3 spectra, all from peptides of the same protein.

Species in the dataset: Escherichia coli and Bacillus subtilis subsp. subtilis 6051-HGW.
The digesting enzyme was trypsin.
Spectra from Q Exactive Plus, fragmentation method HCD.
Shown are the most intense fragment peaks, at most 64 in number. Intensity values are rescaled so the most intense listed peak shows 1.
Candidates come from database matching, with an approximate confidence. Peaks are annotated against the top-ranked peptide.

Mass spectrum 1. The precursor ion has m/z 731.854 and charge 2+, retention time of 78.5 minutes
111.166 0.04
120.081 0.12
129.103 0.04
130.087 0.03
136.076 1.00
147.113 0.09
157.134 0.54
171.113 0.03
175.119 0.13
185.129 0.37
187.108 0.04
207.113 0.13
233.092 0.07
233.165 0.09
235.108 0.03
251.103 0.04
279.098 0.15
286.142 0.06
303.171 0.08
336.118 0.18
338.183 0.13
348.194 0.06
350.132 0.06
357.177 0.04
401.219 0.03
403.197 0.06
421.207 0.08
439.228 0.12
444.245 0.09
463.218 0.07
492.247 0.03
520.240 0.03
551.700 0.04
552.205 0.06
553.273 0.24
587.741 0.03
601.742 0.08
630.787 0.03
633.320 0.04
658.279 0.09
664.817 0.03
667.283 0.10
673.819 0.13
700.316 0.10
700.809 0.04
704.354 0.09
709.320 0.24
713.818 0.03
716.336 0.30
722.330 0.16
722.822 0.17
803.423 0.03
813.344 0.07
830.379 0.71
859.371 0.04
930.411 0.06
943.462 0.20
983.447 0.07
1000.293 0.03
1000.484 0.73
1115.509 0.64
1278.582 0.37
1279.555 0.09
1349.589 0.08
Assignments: 175.12 y(1), 338.18 y(2), 439.23 y(3), 553.27 y(4), 716.34 y(5), 830.38 y(6), 943.46 y(7), 1000.48 y(8), 1115.51 y(9), 1278.58 y(10), 185.13 b(2), 348.19 b(3), 463.22 b(4), 520.24 b(5), 633.32 b(6), 813.34 y(6)-NH3, 630.79 y(10)-H2O++, 157.13 a(2), 492.25 a(5), 171.11 internal GL, 207.11 internal AY-CO, 235.11 internal AY, 251.10 internal YD-CO, 279.10 internal YD, 286.14 internal DGL, 336.12 internal YDG, 350.13 internal AYD, 136.08 imm. Y
Candidate: LAYDGLNYNTYR (prob. 99%)

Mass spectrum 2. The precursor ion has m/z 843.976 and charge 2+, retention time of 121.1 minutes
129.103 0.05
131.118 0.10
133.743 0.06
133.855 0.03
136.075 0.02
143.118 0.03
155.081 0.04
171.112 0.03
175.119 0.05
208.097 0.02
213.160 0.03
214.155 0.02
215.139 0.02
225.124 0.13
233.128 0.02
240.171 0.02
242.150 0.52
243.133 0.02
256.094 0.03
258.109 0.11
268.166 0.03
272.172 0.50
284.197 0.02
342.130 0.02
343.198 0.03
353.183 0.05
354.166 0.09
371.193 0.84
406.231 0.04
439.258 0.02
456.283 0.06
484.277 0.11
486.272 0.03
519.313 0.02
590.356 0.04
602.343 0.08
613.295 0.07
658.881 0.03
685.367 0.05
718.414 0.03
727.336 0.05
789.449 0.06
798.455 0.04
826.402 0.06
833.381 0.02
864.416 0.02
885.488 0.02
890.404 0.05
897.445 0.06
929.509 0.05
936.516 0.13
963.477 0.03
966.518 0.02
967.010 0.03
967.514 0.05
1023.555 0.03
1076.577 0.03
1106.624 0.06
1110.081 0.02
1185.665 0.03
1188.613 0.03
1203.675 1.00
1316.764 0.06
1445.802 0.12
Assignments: 406.23 y(4), 519.31 y(5), 590.36 y(6), 718.41 y(7), 789.45 y(8), 936.52 y(9), 1106.62 y(11), 1203.68 y(12), 602.34 y(12)++, 1316.76 y(13), 658.88 y(13)++, 1445.80 y(14), 242.15 b(2), 371.19 b(3), 484.28 b(4), 129.10 y(1)-H2O, 1185.67 y(12)-H2O, 225.12 b(2)-NH3, 353.18 b(3)-H2O, 354.17 b(3)-NH3, 214.16 a(2), 343.20 a(3), 456.28 a(4), 143.12 internal GI-CO, 155.08 internal PG, 171.11 internal GI, 215.14 internal EL-CO, 243.13 internal EL, 258.11 internal QE, 268.17 internal LPG, 486.27 internal PGIFA
Candidate: IQELPGIFAQALSTAK (prob. 99%)
Probably co-isolated: TADGKDYLVVATTRPETLLGDTGVAVNPEDPR (4+, m/z 843.43): 175.12 y(1), 272.17 y(2), 613.30 y(5), 727.34 y(6), 826.40 y(7), 864.42 b(8), 897.45 y(8), 963.48 b(9)

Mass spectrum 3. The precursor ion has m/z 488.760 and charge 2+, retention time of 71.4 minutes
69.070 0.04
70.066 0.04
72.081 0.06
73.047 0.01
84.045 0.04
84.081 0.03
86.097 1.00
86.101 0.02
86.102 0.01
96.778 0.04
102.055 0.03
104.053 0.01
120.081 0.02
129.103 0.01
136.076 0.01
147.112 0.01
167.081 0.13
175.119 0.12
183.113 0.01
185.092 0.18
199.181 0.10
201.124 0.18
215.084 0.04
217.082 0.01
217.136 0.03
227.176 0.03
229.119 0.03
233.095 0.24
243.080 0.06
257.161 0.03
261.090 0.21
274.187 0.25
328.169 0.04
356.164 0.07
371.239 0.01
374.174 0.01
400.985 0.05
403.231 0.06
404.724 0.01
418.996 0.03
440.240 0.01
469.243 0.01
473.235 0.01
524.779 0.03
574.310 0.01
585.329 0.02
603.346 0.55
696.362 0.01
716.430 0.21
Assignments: 175.12 y(1), 274.19 y(2), 403.23 y(3), 603.35 y(5), 716.43 y(6), 261.09 b(2), 374.17 b(3), 257.16 y(2)-NH3, 473.24 y(4)-NH3, 585.33 y(5)-H2O, 243.08 b(2)-H2O, 356.16 b(3)-H2O, 469.24 b(4)-H2O, 102.06 a(1), 233.10 a(2), 183.11 internal IS-H2O, 199.18 internal II-CO, 201.12 internal IS, 217.08 internal SE, 227.18 internal II, 229.12 internal EV, 72.08 imm. V, 84.05 imm. E-H2O, 86.10 imm. L/I, 104.05 imm. M
Candidate: EMIISEVR (prob. 99%)

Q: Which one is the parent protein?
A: Chaperone SurA (surA, P0ABZ8, Escherichia coli).

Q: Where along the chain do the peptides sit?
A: LAYDGLNYNTYR (118-129), EMIISEVR (135-142), IQELPGIFAQALSTAK (236-251).

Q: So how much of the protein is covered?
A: The sequence coverage is 36 of 428 residues, equal to 8%.